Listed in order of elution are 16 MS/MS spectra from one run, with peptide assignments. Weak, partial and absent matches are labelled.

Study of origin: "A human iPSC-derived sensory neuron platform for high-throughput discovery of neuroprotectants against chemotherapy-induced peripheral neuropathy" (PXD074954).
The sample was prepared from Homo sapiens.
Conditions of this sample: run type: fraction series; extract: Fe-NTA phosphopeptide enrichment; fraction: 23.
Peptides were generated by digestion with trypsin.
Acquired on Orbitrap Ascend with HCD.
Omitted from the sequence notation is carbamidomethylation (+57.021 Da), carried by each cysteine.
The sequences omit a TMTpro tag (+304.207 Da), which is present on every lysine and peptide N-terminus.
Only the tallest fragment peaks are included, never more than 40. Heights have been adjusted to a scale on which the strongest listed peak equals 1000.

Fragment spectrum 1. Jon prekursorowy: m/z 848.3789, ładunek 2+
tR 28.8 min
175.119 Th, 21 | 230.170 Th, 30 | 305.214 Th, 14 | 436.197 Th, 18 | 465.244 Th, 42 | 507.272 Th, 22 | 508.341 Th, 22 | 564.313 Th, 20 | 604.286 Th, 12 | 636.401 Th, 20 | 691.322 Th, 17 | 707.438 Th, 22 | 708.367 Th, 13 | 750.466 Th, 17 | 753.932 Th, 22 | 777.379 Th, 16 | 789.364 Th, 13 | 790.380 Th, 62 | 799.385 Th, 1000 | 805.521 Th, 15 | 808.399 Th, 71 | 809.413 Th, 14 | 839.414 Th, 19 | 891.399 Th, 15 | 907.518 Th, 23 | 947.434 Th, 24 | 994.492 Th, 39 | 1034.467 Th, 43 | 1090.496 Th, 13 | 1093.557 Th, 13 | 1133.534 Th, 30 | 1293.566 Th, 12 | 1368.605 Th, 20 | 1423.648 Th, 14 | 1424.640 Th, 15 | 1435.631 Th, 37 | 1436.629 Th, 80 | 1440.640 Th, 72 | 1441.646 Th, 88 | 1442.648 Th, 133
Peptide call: CVSGTGQVS[Phospho]TCR [0.95]
Chemical formula: C57[13C]7H112N19[15N]2O26PS2
From protein: CBY1-interacting BAR domain-containing protein 1 (CIBAR1, A1XBS5)
Measured neutral mass: 1694.743 Da
Order not fixed by the main ion series: S3-G4, G6-Q7, T10-C11
Fragment annotation:
175.119,y1
305.214,cleaved tag
436.197,y3
465.244,b1
564.313,b2
604.286,y5-98
708.367,b4
789.364,y7-98
799.385,precursor-98(2+)
809.413,b5
947.434,y9-98
994.492,b7
1034.467,y10-98
1093.557,b8
1133.534,y11-98
1423.648,b11-98
1424.640,b11-98 M+1

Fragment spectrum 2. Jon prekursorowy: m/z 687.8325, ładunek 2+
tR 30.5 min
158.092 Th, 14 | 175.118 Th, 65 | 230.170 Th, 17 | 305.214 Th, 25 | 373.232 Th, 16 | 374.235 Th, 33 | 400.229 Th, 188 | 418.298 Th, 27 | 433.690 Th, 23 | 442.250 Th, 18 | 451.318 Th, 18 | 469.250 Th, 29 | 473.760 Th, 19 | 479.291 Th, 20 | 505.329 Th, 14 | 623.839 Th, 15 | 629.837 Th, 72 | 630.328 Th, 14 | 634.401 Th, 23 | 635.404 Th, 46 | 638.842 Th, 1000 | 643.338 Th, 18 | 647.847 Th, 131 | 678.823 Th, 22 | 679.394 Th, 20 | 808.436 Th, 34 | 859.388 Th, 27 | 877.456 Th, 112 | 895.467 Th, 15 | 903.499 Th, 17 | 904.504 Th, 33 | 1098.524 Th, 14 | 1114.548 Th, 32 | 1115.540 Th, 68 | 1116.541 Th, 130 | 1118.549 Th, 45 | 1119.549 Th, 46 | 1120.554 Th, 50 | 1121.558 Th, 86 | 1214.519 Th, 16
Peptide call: LSSSES[Phospho]PQR [0.99]
Chemical formula: C47[13C]7H93N14[15N]2O23P
From protein: Testis-specific Y-encoded-like protein 2 (TSPYL2, Q9H2G4)
Measured neutral mass: 1373.650 Da
Order not fixed by the main ion series: P7-Q8
Fragment annotation:
158.092,y1-17
175.118,y1
305.214,cleaved tag
400.229,y3
418.298,b1
469.250,y4-98
505.329,b2
638.842,precursor-98(2+)
678.823,precursor-18(2+)
679.394,b4
808.436,b5
859.388,y8-98
877.456,b6-98

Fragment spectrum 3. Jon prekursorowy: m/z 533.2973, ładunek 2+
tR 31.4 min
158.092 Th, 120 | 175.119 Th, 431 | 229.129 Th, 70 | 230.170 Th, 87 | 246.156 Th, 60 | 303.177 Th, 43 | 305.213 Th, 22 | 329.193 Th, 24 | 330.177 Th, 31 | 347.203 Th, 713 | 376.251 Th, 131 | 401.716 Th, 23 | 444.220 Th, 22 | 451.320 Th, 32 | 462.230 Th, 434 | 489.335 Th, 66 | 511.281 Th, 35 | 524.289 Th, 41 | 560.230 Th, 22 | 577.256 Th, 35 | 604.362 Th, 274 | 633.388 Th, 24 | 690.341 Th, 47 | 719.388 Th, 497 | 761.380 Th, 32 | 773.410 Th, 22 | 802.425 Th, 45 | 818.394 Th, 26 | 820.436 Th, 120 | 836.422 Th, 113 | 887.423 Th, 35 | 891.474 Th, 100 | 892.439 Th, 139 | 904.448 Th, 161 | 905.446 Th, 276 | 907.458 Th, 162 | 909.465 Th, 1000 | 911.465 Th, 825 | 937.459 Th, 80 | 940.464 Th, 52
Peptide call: ALDDTAR [0.99]
Chemical formula: C38[13C]7H77N11[15N]2O16
From protein: Lamin-B1 (LMNB1, P20700)
Measured neutral mass: 1064.580 Da
Order not fixed by the main ion series: none
Fragment annotation:
158.092,y1-17
175.119,y1
229.129,y2-17
246.156,y2
305.213,cleaved tag
329.193,y3-18
330.177,y3-17
347.203,y3
376.251,b1
444.220,y4-18
462.230,y4
489.335,b2
524.289,precursor-18(2+)
560.230,y5-17
577.256,y5
604.362,b3
690.341,y6
719.388,b4
802.425,b5-18
820.436,b5
891.474,b6

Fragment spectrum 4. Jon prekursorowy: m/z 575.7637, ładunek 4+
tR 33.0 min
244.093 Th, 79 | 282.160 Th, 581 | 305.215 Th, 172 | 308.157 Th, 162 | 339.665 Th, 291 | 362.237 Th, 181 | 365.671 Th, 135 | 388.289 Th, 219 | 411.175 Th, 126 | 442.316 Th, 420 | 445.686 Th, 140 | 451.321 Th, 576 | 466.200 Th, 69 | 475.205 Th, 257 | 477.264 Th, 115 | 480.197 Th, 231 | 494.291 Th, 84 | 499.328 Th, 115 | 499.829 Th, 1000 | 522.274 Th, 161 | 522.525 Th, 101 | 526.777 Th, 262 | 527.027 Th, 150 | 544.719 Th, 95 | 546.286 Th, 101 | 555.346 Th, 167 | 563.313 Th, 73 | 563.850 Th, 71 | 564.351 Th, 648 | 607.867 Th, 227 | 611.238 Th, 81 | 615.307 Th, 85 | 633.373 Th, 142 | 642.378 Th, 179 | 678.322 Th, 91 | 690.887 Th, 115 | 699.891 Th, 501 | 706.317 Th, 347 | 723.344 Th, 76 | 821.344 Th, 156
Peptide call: GDS[Phospho]CDS[Phospho]SEDKK [0.85]; GDS[Phospho]CDSS[Phospho]EDKK [0.10]
Too few site-determining ions to place the modification firmly.
Chemical formula: C69[13C]21H151N17[15N]6O39P2S
From protein: Transcriptional regulator ATRX (ATRX, P46100)
Measured neutral mass: 2299.026 Da
Order not fixed by the main ion series: S3-S6
Fragment annotation, assuming the first:
305.215,cleaved tag
362.237,b1
442.316,y2(2+)
451.321,y1
477.264,b2
499.829,y3(2+)
546.286,b3-98
555.346,y4-18(2+)
564.351,y4(2+)
607.867,y5(2+)
642.378,y6-98(2+)
699.891,y7-98(2+)
706.317,b4-98
821.344,b5-98

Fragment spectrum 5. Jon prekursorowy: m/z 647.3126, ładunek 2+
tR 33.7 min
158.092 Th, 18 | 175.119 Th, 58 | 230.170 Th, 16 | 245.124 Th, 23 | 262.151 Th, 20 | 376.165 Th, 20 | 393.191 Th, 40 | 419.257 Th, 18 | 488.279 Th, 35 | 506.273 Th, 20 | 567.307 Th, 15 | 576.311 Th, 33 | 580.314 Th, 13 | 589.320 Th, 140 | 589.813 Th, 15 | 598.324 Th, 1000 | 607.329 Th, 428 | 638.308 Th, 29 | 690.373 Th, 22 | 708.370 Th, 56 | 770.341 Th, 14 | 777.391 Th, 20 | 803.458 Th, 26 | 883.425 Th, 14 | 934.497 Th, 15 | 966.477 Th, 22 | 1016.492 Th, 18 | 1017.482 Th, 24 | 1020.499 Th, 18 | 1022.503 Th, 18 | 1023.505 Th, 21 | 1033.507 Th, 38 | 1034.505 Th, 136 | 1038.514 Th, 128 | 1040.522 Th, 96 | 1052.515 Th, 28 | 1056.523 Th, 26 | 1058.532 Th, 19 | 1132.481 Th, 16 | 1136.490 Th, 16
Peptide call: NS[Phospho]TTIMSR [0.99]
Chemical formula: C43[13C]7H90N13[15N]2O20PS
From protein: PABIR family member 2 (PABIR2, Q7Z309)
Measured neutral mass: 1292.611 Da
Order not fixed by the main ion series: none
Fragment annotation:
158.092,y1-17
175.119,y1
245.124,y2-17
262.151,y2
376.165,y3-17
393.191,y3
419.257,b1
488.279,b2-98
506.273,y4
589.320,b3-98
598.324,precursor-98(2+)
638.308,precursor-18(2+)
690.373,b4-98
708.370,y6
770.341,b4-18
777.391,y7-98
803.458,b5-98
883.425,b5-18
934.497,b6-98

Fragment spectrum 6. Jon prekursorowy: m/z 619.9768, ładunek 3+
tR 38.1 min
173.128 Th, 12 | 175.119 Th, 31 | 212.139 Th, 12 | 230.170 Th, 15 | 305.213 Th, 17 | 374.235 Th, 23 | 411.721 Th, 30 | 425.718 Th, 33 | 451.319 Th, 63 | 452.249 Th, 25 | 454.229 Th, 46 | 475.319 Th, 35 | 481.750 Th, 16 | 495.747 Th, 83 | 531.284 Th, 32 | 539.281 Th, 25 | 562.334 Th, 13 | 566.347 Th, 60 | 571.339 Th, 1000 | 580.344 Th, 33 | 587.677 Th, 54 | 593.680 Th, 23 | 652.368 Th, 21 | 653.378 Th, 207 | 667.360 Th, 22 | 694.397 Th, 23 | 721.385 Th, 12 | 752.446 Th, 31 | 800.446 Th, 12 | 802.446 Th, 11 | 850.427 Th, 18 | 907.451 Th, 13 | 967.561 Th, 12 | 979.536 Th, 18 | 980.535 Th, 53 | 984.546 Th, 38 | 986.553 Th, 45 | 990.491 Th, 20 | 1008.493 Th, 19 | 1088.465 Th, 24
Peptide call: M[Oxidation]SIS[Phospho]EGTVSDK [0.99]
Chemical formula: C62[13C]14H131N14[15N]4O30PS
From protein: Microtubule-associated protein 1B (MAP1B, P46821)
Measured neutral mass: 1856.909 Da
Order not fixed by the main ion series: S4-T7
Fragment annotation:
305.213,cleaved tag
451.319,y1
452.249,b1
539.281,b2
566.347,y2
652.368,b3
653.378,y3
721.385,b4-98
752.446,y4
850.427,b5-98
907.451,b6-98
1008.493,b7-98
1088.465,b7-18

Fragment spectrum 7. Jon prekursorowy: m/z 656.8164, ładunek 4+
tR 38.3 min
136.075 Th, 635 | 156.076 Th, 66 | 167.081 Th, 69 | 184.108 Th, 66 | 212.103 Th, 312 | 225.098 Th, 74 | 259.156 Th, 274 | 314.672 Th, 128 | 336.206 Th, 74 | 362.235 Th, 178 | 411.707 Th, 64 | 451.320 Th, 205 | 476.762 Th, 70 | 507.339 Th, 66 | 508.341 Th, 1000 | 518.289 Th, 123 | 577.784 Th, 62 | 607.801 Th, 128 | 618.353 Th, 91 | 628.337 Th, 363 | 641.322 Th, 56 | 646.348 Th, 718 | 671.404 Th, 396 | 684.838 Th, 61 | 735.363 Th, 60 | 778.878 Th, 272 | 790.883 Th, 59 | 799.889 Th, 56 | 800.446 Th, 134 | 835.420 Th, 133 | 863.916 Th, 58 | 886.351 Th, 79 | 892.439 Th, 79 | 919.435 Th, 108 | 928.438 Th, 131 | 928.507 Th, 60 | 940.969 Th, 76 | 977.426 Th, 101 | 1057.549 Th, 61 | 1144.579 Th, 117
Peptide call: GSS[Phospho]QPNLSTSHSEQEYGK [0.60]; GS[Phospho]SQPNLSTSHSEQEYGK [0.35]
Too few site-determining ions to place the modification firmly.
From protein: Epsin-2 (EPN2, O95208)
Measured neutral mass: 2623.236 Da
Fragment annotation, assuming the first:
136.075,immonium Y
184.108,internal PN-28
212.103,internal PN
225.098,internal SH
336.206,y3(2+)
362.235,b1
451.320,y1
508.341,y2
518.289,b3-98
641.322,y8(2+)
646.348,b4-98
671.404,y3
684.838,y9(2+)
735.363,y10(2+)
778.878,y11(2+)
799.889,b13-98(2+)
800.446,y4
835.420,y12(2+)
863.916,b14-98(2+)
892.439,y13(2+)
928.438,b15-98(2+)
928.507,y5
940.969,y14(2+)
977.426,b15(2+)
1057.549,y6
1144.579,y7

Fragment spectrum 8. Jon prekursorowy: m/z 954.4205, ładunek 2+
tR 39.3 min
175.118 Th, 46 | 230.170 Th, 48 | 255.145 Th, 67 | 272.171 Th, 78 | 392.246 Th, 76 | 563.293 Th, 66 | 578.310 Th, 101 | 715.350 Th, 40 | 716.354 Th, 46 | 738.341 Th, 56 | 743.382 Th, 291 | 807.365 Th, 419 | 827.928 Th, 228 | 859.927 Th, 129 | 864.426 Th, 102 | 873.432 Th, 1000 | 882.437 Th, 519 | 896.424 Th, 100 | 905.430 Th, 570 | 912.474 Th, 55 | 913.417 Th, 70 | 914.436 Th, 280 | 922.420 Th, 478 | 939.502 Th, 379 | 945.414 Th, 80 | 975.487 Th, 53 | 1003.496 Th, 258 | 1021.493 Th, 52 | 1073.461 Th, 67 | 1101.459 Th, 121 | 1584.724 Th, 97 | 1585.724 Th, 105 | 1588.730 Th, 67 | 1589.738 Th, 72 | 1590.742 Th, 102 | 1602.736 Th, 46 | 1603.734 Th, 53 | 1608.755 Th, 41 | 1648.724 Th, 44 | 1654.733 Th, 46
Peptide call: SGECS[Phospho]PVPM[Oxidation]GSFPR [0.99]
Chemical formula: C71[13C]7H124N19[15N]2O28PS2
From protein: Adenomatous polyposis coli protein (APC, P25054)
Measured neutral mass: 1906.826 Da
Order not fixed by the main ion series: G2-E3, P6-V7, P8-M9, G10-F12
Fragment annotation:
175.118,y1
255.145,y2-17
272.171,y2
392.246,b1
563.293,y5
578.310,b3
738.341,b4
743.382,y7-64
807.365,b5-98
905.430,precursor-98(2+)
922.420,precursor-64(2+)
939.502,y9-64
945.414,precursor-18(2+)
1003.496,y9
1073.461,a7
1101.459,b7

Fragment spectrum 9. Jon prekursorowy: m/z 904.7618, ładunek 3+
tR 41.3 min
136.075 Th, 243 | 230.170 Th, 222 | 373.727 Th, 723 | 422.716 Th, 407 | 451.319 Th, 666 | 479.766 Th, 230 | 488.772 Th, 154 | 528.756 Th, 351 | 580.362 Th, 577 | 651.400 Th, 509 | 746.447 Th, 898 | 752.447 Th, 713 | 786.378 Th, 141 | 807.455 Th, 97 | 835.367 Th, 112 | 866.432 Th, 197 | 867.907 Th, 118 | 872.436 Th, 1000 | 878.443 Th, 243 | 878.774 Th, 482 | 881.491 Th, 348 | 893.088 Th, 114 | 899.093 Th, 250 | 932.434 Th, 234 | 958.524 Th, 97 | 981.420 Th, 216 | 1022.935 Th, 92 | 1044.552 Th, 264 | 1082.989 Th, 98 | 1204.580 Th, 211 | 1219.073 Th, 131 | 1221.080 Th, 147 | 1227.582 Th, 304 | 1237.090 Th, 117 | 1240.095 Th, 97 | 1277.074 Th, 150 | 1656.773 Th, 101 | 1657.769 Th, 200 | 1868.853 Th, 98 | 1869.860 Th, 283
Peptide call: TTRT[Phospho]PDTSTYCYETAEK [0.90]
Chemical formula: C100[13C]14H181N24[15N]4O43PS
From protein: Microtubule-associated protein 1B (MAP1B, P46821)
Measured neutral mass: 2711.264 Da
Order not fixed by the main ion series: T1-T4, P5-D6, T7-Y10
Fragment annotation:
136.075,immonium Y
373.727,b4-98(2+)
422.716,b4(2+)
451.319,y1
479.766,b6-98(2+)
528.756,b6(2+)
580.362,y2
651.400,y3
746.447,b4-98
752.447,y4
881.491,y5
899.093,precursor-17(3+)
958.524,b6-98
1022.935,b14-17(2+)
1044.552,y6
1204.580,y7
1656.773,y11
1657.769,y11 M+1
1868.853,y13

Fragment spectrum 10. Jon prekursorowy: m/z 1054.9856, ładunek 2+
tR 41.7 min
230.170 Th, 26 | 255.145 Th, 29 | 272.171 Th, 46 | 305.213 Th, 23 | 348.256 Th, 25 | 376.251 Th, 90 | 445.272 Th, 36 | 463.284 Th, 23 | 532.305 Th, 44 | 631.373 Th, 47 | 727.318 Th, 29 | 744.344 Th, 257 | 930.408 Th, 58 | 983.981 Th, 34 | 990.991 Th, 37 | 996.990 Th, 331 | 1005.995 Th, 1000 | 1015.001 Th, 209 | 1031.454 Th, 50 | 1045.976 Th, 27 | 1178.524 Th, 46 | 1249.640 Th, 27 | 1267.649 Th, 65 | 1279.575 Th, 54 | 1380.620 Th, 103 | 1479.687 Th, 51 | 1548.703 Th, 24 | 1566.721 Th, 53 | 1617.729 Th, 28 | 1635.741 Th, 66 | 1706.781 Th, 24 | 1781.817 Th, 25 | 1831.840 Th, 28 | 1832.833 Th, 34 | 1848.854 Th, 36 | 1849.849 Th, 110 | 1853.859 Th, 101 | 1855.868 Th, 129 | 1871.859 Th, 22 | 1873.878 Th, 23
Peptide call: ASS[Phospho]VTTFTGEPNTCPR [0.85]; AS[Phospho]SVTTFTGEPNTCPR [0.15]
Too few site-determining ions to place the modification firmly.
Chemical formula: C79[13C]7H139N22[15N]2O33PS
From protein: Cysteine-rich protein 2 (CRIP2, P52943)
Measured neutral mass: 2107.957 Da
Order not fixed by the main ion series: G9-E10, P11-C14, P15-R16
Fragment annotation, assuming the first:
255.145,y2-17
272.171,y2
305.213,cleaved tag
348.256,a1
376.251,b1
445.272,b2-18
463.284,b2
532.305,b3-98
631.373,b4-98
727.318,y6-17
744.344,y6
930.408,y8
1005.995,precursor-98(2+)
1031.454,y9
1045.976,precursor-18(2+)
1178.524,y10
1267.649,b10-98
1279.575,y11
1380.620,y12
1479.687,y13
1548.703,y14-98
1635.741,y15-98

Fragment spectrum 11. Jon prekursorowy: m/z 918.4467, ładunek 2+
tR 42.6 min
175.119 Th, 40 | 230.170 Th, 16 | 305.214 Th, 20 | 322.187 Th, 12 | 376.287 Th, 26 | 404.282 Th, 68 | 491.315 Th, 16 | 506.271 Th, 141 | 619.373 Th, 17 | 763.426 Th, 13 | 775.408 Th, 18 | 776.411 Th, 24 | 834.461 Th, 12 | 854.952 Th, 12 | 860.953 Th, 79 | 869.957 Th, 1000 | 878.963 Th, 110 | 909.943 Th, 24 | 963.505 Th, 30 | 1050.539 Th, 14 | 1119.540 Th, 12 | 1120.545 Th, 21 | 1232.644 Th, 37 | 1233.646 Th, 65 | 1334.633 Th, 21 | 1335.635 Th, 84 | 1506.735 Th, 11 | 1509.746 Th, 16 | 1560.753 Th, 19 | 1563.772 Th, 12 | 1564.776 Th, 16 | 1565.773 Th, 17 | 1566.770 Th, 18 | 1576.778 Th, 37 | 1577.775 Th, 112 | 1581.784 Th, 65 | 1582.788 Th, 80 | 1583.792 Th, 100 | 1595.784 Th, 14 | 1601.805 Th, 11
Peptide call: VSQGSAESLS[Phospho]PSFR [0.98]
Chemical formula: C69[13C]7H124N19[15N]2O29P
From protein: Inactive tyrosine-protein kinase PRAG1 (PRAG1, Q86YV5)
Measured neutral mass: 1834.879 Da
Order not fixed by the main ion series: G4-S5, L9-S10, P11-S12
Fragment annotation:
175.119,y1
305.214,cleaved tag
322.187,y2
376.287,a1
404.282,b1
491.315,b2
506.271,y4
619.373,b3
763.426,b5
775.408,y7-98
834.461,b6
963.505,b7
1050.539,b8
1119.540,y11-98
1232.644,b10-98
1334.633,y13-98

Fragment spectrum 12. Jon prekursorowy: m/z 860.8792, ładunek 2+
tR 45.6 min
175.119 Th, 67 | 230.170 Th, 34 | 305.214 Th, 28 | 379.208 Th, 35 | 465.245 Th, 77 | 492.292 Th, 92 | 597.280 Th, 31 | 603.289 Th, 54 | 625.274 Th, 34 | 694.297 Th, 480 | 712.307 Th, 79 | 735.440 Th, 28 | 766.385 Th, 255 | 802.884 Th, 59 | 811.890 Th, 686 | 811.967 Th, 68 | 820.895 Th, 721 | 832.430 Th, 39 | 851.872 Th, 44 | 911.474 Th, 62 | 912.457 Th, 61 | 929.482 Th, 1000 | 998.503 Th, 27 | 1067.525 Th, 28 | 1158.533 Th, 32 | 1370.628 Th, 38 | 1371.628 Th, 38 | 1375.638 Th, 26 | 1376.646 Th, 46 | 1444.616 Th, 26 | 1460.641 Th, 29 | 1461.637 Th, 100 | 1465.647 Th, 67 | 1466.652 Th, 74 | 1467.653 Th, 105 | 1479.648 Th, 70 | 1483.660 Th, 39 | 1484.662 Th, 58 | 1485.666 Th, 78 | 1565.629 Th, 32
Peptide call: CCS[Phospho]PPNELGFR [0.99]
Chemical formula: C63[13C]7H111N18[15N]2O24PS2
From protein: Histone-lysine N-methyltransferase SETD2 (SETD2, Q9BYW2)
Measured neutral mass: 1719.744 Da
Order not fixed by the main ion series: P5-E7, G9-F10
Fragment annotation:
175.119,y1
305.214,cleaved tag
379.208,y3
465.245,b1
492.292,y4
597.280,a2
625.274,b2
694.297,b3-98
811.890,precursor-98(2+)
832.430,y7
851.872,precursor-18(2+)
911.474,y8-18
912.457,y8-17
929.482,y8
998.503,y9-98
1158.533,y10-98

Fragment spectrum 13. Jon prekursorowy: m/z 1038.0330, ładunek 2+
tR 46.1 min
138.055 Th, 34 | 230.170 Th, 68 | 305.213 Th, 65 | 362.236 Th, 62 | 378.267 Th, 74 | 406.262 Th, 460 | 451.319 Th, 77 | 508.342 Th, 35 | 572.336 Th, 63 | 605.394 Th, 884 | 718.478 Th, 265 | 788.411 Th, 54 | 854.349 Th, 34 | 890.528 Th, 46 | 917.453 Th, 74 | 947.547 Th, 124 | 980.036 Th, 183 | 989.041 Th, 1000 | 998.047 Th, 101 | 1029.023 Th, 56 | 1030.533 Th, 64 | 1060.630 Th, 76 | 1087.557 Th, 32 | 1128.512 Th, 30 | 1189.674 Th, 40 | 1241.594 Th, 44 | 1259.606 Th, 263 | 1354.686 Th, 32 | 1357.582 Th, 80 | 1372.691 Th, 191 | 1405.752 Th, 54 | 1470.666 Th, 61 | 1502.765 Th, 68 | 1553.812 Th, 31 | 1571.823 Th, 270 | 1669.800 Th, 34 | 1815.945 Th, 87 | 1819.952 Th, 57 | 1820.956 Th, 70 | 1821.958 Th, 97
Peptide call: TPS[Phospho]SEELGGDIPGK [0.95]
Chemical formula: C74[13C]14H146N17[15N]4O33P
From protein: 1-phosphatidylinositol 4,5-bisphosphate phosphodiesterase beta-1 (PLCB1, Q9NQ66)
Measured neutral mass: 2074.051 Da
Order not fixed by the main ion series: P2-S3, S4-E5, G9-D10
Fragment annotation:
305.213,cleaved tag
378.267,a1
406.262,b1
451.319,y1
508.342,y2
572.336,b3-98
605.394,y3
718.478,y4
788.411,b5-98
890.528,y6
917.453,b6-98
947.547,y7
989.041,precursor-98(2+)
1029.023,precursor-18(2+)
1030.533,b7-98
1060.630,y8
1087.557,b8-98
1128.512,b7
1189.674,y9
1259.606,b10-98
1357.582,b10
1372.691,b11-98
1405.752,y11
1470.666,b11
1571.823,y13-98
1669.800,y13

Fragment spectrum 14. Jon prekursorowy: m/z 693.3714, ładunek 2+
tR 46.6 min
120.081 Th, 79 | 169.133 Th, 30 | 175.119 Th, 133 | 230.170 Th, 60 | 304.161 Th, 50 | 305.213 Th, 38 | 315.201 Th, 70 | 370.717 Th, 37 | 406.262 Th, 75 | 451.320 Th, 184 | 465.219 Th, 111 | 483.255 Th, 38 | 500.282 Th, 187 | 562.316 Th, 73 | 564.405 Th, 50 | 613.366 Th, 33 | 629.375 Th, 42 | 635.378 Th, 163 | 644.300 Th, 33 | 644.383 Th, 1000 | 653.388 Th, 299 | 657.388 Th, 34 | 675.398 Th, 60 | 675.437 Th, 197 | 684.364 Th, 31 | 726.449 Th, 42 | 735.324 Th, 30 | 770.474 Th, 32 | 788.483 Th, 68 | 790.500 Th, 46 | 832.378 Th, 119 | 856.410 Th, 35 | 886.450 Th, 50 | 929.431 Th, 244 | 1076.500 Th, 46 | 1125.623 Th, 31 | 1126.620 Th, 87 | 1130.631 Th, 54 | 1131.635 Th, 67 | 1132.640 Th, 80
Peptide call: TSS[Phospho]IIPVER [0.65]; TS[Phospho]SIIPVER [0.30]
Too few site-determining ions to place the modification firmly.
From protein: Receptor-type tyrosine-protein phosphatase zeta (PTPRZ1, P23471)
Measured neutral mass: 1384.728 Da
Fragment annotation, assuming the first:
175.119,y1
304.161,y2
305.213,cleaved tag
406.262,b1
483.255,y4-17
500.282,y4
562.316,b3-98
613.366,y5
644.383,precursor-98(2+)
675.398,b4-98
684.364,precursor-18(2+)
726.449,y6
788.483,b5-98

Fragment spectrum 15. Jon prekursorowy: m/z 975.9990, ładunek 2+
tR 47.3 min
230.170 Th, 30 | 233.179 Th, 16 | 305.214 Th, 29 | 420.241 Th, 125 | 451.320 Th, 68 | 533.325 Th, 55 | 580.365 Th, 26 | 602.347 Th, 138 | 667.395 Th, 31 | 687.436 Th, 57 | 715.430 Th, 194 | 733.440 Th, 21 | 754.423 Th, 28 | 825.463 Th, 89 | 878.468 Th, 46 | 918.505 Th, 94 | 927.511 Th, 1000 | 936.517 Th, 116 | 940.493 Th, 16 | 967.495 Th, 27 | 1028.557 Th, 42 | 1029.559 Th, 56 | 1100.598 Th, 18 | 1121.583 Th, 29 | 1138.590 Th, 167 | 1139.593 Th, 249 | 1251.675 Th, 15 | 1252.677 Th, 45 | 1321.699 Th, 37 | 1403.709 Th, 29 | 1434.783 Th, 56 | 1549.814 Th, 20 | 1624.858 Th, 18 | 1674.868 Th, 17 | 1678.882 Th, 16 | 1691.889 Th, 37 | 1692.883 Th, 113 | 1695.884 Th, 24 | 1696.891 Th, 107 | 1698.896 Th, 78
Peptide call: DLS[Phospho]IPTDASSEK [0.99]
Chemical formula: C68[13C]14H138N15[15N]4O32P
From protein: Microtubule-associated protein 2 (MAP2, P11137)
Measured neutral mass: 1949.983 Da
Order not fixed by the main ion series: P5-T6
Fragment annotation:
305.214,cleaved tag
420.241,b1
451.320,y1
533.325,b2
580.365,y2
602.347,b3-98
667.395,y3
715.430,b4-98
754.423,y4
825.463,y5
940.493,y6
1028.557,b7-98
1138.590,y8
1251.675,y9

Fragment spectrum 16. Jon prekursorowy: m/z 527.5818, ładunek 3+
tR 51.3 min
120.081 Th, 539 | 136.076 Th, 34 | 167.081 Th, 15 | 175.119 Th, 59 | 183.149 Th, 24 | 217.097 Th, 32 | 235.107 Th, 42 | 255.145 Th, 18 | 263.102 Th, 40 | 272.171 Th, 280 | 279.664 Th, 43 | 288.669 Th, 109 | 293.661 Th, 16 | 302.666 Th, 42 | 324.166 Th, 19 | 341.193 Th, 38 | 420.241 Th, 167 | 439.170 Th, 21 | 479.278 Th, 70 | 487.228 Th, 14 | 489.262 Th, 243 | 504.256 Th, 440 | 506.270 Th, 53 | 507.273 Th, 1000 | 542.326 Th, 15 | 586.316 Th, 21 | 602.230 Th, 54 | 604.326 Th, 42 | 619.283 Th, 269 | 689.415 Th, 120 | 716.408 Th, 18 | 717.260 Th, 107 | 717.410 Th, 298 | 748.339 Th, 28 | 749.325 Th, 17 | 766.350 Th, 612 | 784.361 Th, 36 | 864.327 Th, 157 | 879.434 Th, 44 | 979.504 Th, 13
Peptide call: DSPIFDYS[Phospho]PR [0.99]
Chemical formula: C62[13C]7H103N14[15N]2O24P
From protein: Dystonin (DST, Q03001)
Measured neutral mass: 1579.724 Da
Order not fixed by the main ion series: none
Fragment annotation:
120.081,immonium F
136.076,immonium Y
175.119,y1
235.107,internal FD-28
255.145,y2-17
263.102,internal FD
272.171,y2
341.193,y3-98
420.241,b1
439.170,y3
479.278,a2
489.262,b2-18
504.256,y4-98
507.273,b2
586.316,b3-18
602.230,y4
604.326,b3
619.283,y5-98
689.415,a4
717.260,y5
717.410,b4
766.350,y6-98
864.327,y6
879.434,y7-98
979.504,b6